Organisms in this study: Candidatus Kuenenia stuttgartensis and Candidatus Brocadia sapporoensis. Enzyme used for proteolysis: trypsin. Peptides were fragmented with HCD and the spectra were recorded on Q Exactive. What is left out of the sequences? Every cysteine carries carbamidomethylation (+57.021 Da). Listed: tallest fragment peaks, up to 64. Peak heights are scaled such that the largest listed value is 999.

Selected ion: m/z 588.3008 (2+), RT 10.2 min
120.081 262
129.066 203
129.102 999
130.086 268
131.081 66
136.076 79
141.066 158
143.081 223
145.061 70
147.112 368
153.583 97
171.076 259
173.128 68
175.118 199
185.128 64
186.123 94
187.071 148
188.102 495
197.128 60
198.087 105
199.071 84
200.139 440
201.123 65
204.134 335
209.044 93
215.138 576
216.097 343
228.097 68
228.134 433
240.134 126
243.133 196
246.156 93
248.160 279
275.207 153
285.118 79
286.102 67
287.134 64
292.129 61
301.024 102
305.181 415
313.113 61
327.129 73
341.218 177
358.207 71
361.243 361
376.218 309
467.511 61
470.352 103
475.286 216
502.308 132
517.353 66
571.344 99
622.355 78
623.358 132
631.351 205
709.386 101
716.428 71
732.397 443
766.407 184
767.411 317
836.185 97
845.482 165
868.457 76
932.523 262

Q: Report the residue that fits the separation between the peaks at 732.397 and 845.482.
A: Between the peaks lies a gap of 113.085, matching leucine or isoleucine (L/I), for which the residue mass is 113.084.

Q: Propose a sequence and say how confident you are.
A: ADGSLTEAQKR
How sure: secure, 99%
Other candidates: none found

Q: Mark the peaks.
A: y6 = 732.397, a3 = 216.097, y8 = 932.523, y5 = 631.351, y1 = 175.118, y7 = 845.482, b2 = 187.071, y4 = 502.308, b4-H2O = 313.113